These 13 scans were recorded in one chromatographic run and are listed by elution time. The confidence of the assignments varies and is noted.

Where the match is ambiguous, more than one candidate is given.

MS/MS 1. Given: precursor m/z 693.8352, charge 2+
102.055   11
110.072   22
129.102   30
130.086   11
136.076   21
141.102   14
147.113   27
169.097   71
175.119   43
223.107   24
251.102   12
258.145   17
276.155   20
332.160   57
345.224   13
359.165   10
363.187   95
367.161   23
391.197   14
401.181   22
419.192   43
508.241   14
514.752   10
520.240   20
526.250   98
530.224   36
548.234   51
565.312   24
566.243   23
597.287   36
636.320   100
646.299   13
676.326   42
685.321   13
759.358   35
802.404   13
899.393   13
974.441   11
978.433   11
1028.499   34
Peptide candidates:
1. N(deam)SRPEANEALER	80%
2. something unlisted	20%
What each peak is:
102.06,imm E
175.12,y1
359.17,b3
514.75,y9^2
636.32,y11^2
685.32,p-NH3^2
802.40,y7
1028.50,y9

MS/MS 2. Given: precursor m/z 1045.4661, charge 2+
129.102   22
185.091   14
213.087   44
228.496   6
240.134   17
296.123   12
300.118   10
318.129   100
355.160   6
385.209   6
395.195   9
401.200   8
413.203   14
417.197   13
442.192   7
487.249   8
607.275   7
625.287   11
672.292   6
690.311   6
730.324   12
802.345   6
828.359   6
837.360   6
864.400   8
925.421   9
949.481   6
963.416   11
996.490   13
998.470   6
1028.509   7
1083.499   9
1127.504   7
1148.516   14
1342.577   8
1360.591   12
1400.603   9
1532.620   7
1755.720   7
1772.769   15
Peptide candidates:
1. EKDSVMSAN(deam)GKPDPDTVPDS	85%
2. something unlisted	15%
PTMs: deamidation on N9
Formula: C85H136N22O37S
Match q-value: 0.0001
Taxon: Homo sapiens
Order taken from the database: E1-M6, S7-N9, G10-K11, P12-D13, P14-T16, P18-S20
What each peak is:
185.09,internal PD-CO
213.09,internal PD
240.13,b2-H2O
300.12,y3-H2O
318.13,y3
355.16,b3-H2O
417.20,y4
442.19,b4-H2O
672.29,b6-H2O
690.31,b6
730.32,y7
828.36,b16-H2O^2
837.36,b16^2
963.42,b9
1127.50,y11
1148.52,b11
1342.58,b13-H2O
1360.59,b13
1400.60,y14
1772.77,b17

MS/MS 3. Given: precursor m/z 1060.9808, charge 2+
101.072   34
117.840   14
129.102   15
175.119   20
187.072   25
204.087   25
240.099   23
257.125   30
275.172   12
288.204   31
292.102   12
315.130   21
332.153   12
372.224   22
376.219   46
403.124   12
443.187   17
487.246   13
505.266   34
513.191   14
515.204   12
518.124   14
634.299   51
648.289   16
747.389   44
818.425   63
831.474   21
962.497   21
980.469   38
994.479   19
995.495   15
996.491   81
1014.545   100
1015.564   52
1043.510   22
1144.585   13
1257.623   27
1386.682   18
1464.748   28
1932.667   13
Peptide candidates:
1. GEQQGSM(ox)ENEPVALEETQK at M+1	99%
PTMs: oxidation on M7
Formula: C85H138N24O37S
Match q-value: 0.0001
Taxon: Homo sapiens
Order taken from the database: G1-E2, G5-M7, N9-E10, P11-V12, Q18-K19
What each peak is:
101.07,imm Q
129.10,y1-H2O
187.07,b2
257.13,internal QQ
275.17,y2
315.13,b3
376.22,y3
443.19,b4
487.25,y4-H2O
505.27,y4
634.30,y5
747.39,y6
818.43,y7
1014.55,y9
1257.62,y11
1386.68,y12

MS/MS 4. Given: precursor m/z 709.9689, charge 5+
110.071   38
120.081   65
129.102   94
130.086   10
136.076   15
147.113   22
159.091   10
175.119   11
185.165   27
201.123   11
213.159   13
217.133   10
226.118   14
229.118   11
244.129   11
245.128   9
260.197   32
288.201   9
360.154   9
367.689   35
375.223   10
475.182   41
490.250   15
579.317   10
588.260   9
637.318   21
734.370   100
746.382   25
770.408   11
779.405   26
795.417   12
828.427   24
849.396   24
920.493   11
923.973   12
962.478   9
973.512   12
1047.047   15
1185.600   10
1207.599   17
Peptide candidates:
1. FDKPGFTALAHPSSLTIGTTHGVFVLDPFDDLK at M+2	90%
PTMs: none
Formula: C165H247N39O48
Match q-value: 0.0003
Taxon: Homo sapiens
Order taken from the database: F1-H11, P12-G22
What each peak is:
110.07,imm H
120.08,imm F
129.10,y1-H2O
130.09,y1-NH3
147.11,y1
185.17,internal VL-CO
201.12,internal SL
213.16,internal VL
217.13,internal PF-CO
229.12,internal LD
244.13,internal DK
245.13,internal PF
260.20,y2
360.15,internal DPF
367.69,y6^2
375.22,y3
475.18,internal DPFD
490.25,y4
637.32,y5
734.37,y6
746.38,b22^3
779.41,b23^3
828.43,b24^3
849.40,y7
962.48,y8
1185.60,b11

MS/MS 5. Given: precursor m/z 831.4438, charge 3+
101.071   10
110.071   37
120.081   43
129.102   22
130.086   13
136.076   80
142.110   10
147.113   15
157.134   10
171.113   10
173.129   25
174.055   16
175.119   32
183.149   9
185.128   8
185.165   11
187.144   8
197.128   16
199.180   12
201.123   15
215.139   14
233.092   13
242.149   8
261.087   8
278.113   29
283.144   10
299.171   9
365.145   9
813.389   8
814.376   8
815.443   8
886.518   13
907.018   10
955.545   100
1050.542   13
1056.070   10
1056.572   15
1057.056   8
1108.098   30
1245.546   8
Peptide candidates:
1. YNSW(diox)PSSLQELLRPTFPGVIR	40%
2. something unlisted	60%
What each peak is:
101.07,imm Q
120.08,imm F
136.08,imm Y
173.13,internal SL-CO
175.12,y1
201.12,internal SL
242.15,internal LQ
261.09,b2-NH3
278.11,b2
365.15,b3
886.52,y8
907.02,y16^2
955.55,y17^2
1056.07,y18-NH3^2
1056.57,y18-NH3^2+i
1108.10,y19^2

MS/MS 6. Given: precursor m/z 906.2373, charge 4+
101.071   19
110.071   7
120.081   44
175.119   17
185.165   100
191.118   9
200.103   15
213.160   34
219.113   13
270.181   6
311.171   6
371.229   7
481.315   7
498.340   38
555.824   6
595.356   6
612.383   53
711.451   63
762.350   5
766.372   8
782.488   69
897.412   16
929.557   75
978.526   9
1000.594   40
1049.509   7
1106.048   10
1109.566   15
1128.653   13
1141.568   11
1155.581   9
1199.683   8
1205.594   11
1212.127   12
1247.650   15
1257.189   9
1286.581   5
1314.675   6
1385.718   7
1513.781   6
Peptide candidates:
1. VIGTLEEVHMPQN(deam)GINHPGITALAQAFAVNPLLR	70%
2. VIGTLEEVHMPQNGIN(deam)HPGITALAQAFAVNPLLR	15%
3. something unlisted	15%
The doubt is over which residue is modified.
Taxon: Homo sapiens
What each peak is (best match):
101.07,imm Q
110.07,imm H
120.08,imm F
175.12,y1
185.17,a2
191.12,internal AF-CO
200.10,internal AQ
213.16,b2
219.11,internal AF
270.18,b3
311.17,internal VNP
371.23,b4
481.32,y4-NH3
498.34,y4
612.38,y5
711.45,y6
782.49,y7
929.56,y8
978.53,b9
1000.59,y9
1109.57,b10
1128.65,y10
1155.58,b22^2
1199.68,y11
1212.13,b23^2
1247.65,b24^2
1257.19,y24^2

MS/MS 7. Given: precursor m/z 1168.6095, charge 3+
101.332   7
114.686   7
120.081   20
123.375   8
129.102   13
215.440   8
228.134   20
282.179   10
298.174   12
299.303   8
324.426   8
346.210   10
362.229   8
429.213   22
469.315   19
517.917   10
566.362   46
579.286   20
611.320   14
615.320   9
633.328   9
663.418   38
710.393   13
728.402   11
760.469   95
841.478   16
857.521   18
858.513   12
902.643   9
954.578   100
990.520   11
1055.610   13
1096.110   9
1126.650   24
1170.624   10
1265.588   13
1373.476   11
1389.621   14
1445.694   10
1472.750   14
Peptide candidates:
1. IMTTLSVLLGVDLGSMDEEEEIATPPPPPPPKK at M+2	90%
PTMs: none
Formula: C156H257N35O51S2
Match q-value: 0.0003
Taxon: Homo sapiens
Order taken from the database: I1-I22, P30-K33
What each peak is:
129.10,y1-H2O
429.21,b4-H2O
469.32,y4
566.36,y5
663.42,y6
728.40,b7-H2O
760.47,y7
841.48,b8-H2O
857.52,y8
954.58,y9
1055.61,y10
1126.65,y11

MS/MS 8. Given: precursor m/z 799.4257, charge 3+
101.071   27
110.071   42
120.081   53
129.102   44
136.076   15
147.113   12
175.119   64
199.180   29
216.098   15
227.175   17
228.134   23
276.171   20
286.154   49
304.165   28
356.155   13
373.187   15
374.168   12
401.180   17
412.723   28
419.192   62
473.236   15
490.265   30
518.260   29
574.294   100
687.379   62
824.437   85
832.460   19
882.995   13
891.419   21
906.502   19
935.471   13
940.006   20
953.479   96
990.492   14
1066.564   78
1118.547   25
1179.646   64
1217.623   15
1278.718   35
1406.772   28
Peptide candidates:
1. (fo)-KFDVNTSAVQVLIEHIGNLDR	65%
2. something unlisted	35%
What each peak is:
101.07,imm Q
110.07,imm H
120.08,imm F
129.10,a1
175.12,y1
199.18,internal LI-CO
216.10,internal NT
227.18,internal LI
228.13,internal VQ
276.17,a2
286.15,b2-H2O
304.17,b2
374.17,internal NTSA
401.18,b3-H2O
412.72,y7^2
419.19,b3
490.27,a4
518.26,b4
574.29,y5
687.38,y6
824.44,y7
832.46,y15^2
891.42,b8
935.47,y8-H2O
940.01,y17^2
953.48,y8
990.49,b9
1066.56,y9
1118.55,b10
1179.65,y10
1217.62,b11
1278.72,y11
1406.77,y12

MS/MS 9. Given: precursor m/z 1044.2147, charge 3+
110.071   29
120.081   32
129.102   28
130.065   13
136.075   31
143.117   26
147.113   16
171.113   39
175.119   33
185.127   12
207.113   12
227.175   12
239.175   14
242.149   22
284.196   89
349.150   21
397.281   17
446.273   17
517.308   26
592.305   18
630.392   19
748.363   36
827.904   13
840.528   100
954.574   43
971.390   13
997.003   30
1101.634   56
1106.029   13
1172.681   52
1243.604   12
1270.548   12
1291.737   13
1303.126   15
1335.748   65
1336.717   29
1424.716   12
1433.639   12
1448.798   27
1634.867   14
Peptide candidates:
1. GILLQAASDKDMHDWLYAFNPLLAGTIR at M+1	99%
PTMs: none
Formula: C143H221N37O40S
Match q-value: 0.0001
Taxon: Homo sapiens
Order taken from the database: G1-I2, A6-D14, W15-L16, P21-L22, G25-I27
What each peak is:
110.07,imm H
120.08,imm F
136.08,imm Y
143.12,a2
171.11,b2
175.12,y1
185.13,internal LA
227.18,internal IL
242.15,internal LQ
284.20,b3
397.28,b4
446.27,y4
517.31,y5
630.39,y6
748.36,b14^2
840.53,y8
954.57,y9
1101.63,y10
1172.68,y11
1303.13,y23^2
1335.75,y12

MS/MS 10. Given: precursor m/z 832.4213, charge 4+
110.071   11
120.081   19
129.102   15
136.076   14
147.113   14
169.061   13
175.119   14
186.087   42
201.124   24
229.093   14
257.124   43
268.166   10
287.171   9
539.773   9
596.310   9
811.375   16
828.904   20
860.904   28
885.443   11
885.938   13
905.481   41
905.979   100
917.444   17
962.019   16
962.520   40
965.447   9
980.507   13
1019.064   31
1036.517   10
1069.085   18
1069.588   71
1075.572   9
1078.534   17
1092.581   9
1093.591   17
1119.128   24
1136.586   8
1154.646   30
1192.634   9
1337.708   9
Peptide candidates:
1. DISMNHLPGLLTSLLGLRPEC(cam)EQSALEGM(ox)K at M+1	60%
2. something unlisted	40%
What each peak is:
110.07,imm H
129.10,y1-H2O
147.11,y1
201.12,a2
287.17,y3-CH4SO
539.77,b10^2
596.31,b11^2
811.38,b7
828.90,y15-CH4SO^2
860.90,y15^2
885.44,y16-CH4SO^2
885.94,y16-CH4SO^2+i
917.44,y16^2
965.45,b9
1078.53,b10

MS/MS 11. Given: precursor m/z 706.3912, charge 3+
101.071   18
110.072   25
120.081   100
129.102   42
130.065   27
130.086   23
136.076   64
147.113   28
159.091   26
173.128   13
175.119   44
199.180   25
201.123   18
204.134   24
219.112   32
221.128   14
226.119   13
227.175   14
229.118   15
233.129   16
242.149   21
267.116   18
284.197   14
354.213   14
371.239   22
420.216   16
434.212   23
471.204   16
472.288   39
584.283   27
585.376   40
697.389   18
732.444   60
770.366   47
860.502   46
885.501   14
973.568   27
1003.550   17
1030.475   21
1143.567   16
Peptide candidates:
1. M(ox)SHVLWPYLLQFLTPVR at M+1	98%
PTMs: oxidation on M1
Formula: C102H154N24O23S
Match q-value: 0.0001
Taxon: Homo sapiens
Order taken from the database: M1-V4, P15-V16
What each peak is:
101.07,imm Q
110.07,imm H
120.08,imm F
136.08,imm Y
159.09,imm W
175.12,y1
199.18,internal LL-CO
227.18,internal LL
242.15,internal LQ
354.21,y3-NH3
371.24,y3
434.21,b7^2
471.20,b4
472.29,y4
584.28,b5
585.38,y5
732.44,y6
770.37,b6
860.50,y7
973.57,y8
1030.48,b8
1143.57,b9

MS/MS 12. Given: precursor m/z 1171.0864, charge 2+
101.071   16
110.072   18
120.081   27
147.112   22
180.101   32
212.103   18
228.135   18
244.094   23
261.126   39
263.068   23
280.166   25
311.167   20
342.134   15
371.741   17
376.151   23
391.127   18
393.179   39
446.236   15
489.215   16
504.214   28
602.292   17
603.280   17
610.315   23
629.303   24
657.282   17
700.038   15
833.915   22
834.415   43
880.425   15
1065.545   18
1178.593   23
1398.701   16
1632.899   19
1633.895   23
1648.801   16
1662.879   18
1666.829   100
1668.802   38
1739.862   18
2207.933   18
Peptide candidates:
1. LM(ox)DQVAPPMYIWEQLASGFK at M+1	70%
2. something unlisted	30%
What each peak is:
101.07,imm Q
120.08,imm F
147.11,y1
261.13,b2
376.15,b3
391.13,internal M(ox)DQ
489.22,internal PPMY
504.21,b4
603.28,b5
610.32,b6-CH4SO
657.28,b6-NH3
833.92,y14^2
834.42,y14^2+i
1065.55,y9
1648.80,y14-H2O
1666.83,y14

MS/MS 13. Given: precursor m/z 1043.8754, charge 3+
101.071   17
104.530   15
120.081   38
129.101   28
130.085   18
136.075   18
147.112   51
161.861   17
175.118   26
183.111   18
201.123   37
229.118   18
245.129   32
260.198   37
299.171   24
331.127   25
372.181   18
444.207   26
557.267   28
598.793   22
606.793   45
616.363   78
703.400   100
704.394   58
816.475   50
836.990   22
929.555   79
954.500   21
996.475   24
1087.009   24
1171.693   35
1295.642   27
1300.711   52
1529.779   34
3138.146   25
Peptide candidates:
1. FPQHTIM(ox)AGNVVTGEMVEELILSGADIIK at M+1	45%
2. FPQHTIMAGNVVTGEM(ox)VEELILSGADIIK at M+1	40%
3. something unlisted	15%
The doubt is over which residue is modified.
Taxon: Homo sapiens
What each peak is (best match):
101.07,imm Q
120.08,imm F
129.10,y1-H2O
130.09,y1-NH3
147.11,y1
183.11,internal VT-H2O
201.12,internal VT
229.12,internal VE
245.13,b2
260.20,y2
557.27,b10^2
606.79,b11^2
616.36,y6
703.40,y7
816.48,y8
929.56,y9
1171.69,y11
1300.71,y12

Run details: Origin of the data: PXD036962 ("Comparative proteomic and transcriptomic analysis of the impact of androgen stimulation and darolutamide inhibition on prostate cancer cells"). Species sampled: Homo sapiens. Experimental condition: strain: VCaP; material: prostate cancer cell line. enzyme=trypsin. Data were collected with HCD fragmentation on Q Exactive Plus.